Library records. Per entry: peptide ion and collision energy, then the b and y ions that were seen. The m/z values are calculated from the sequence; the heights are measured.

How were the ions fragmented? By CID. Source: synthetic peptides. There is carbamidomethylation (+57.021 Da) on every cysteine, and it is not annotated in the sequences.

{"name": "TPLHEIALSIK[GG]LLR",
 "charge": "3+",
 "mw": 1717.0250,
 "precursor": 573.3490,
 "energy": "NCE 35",
 "ions": [[1269.79, 1, "y10"], [1075.61, 7, "b10"], [1027.66, 3, "y8"], [962.53, 20, "b9"], [956.63, 7, "y7"], [875.50, 39, "b8"], [843.54, 40, "y6"], [809.00, 57, "y13^2"], [772.46, 54, "b13^2"], [762.41, 34, "b7"], [760.47, 21, "y12^2"], [756.51, 26, "y5"], [715.92, 29, "b12^2"], [703.93, 54, "y11^2"], [691.38, 15, "b6"], [659.38, 24, "b11^2"], [643.42, 100, "y4"], [635.40, 11, "y10^2"], [578.29, 4, "b5"], [538.31, 7, "b10^2"], [514.33, 11, "y8^2"], [481.77, 5, "b9^2"], [478.82, 12, "y7^2"], [449.25, 8, "b4"], [438.25, 12, "b8^2"], [422.27, 42, "y6^2"], [401.29, 58, "y3"], [381.71, 8, "b7^2"], [378.76, 33, "y5^2"], [346.19, 4, "b6^2"], [322.22, 14, "y4^2"], [312.19, 4, "b3"], [289.65, 4, "b5^2"], [288.20, 40, "y2"], [225.13, 1, "b4^2"], [201.15, 6, "y3^2"], [199.11, 98, "b2"], [175.12, 20, "y1"]]}

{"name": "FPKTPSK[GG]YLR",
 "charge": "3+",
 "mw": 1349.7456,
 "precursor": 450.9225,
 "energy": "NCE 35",
 "ions": [[978.54, 4, "y7"], [877.49, 5, "y6"], [780.44, 1, "y5"], [693.40, 3, "y4"], [658.36, 3, "b6"], [602.35, 100, "y9^2"], [588.82, 8, "b9^2"], [571.32, 2, "b5"], [553.82, 69, "y8^2"], [532.28, 5, "b8^2"], [489.77, 5, "y7^2"], [474.27, 4, "b4"], [439.25, 29, "y6^2"], [390.72, 2, "y5^2"], [373.22, 6, "b3"], [347.21, 8, "y4^2"], [329.68, 4, "b6^2"], [288.20, 9, "y2"], [286.17, 3, "b5^2"], [245.13, 6, "b2"], [226.14, 5, "y3^2"], [175.12, 10, "y1"]]}

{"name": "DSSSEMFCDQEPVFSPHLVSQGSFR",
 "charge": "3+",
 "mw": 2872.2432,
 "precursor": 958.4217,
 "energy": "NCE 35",
 "ions": [[1746.66, 1, "b15"], [1659.63, 9, "b14"], [1557.82, 3, "y14"], [1512.56, 3, "b13"], [1361.70, 2, "y12"], [1350.07, 2, "b24^2"], [1336.10, 4, "y23^2"], [1316.44, 18, "b11"], [1292.58, 8, "y22^2"], [1249.07, 15, "y21^2"], [1214.63, 15, "y11"], [1187.40, 6, "b10"], [1184.55, 55, "y20^2"], [1127.60, 7, "y10"], [1119.03, 100, "y19^2"], [1096.97, 2, "b19^2"], [1059.34, 4, "b9"], [1047.43, 4, "b18^2"], [1045.49, 83, "y18^2"], [1030.54, 2, "y9"], [965.48, 2, "y17^2"], [944.31, 7, "b8"], [907.96, 18, "y16^2"], [893.48, 9, "y8"], [843.93, 18, "y15^2"], [784.28, 12, "b7"], [780.40, 23, "y7"], [779.41, 86, "y14^2"], [730.89, 1, "y13^2"], [681.33, 21, "y6"], [637.21, 8, "b6"], [607.82, 34, "y11^2"], [594.30, 2, "y5"], [564.30, 11, "y10^2"], [515.78, 21, "y9^2"], [506.17, 3, "b5"], [466.24, 1, "y4"], [341.17, 2, "y6^2"]]}

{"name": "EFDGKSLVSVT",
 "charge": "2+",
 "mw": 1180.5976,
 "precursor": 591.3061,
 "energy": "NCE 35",
 "ions": [[1062.55, 15, "b10"], [963.48, 31, "b9"], [905.49, 31, "y9"], [876.45, 92, "b8"], [790.47, 15, "y8"], [777.38, 15, "b7"], [733.45, 5, "y7"], [664.29, 5, "b6"], [605.35, 5, "y6"], [577.26, 21, "b5"], [531.78, 100, "b10^2"], [526.78, 3, "y10^2"], [518.32, 44, "y5"], [482.24, 15, "b9^2"], [453.25, 3, "y9^2"], [405.23, 18, "y4"], [392.15, 3, "b3"], [306.17, 54, "y3"], [277.12, 8, "b2"], [219.13, 13, "y2"]]}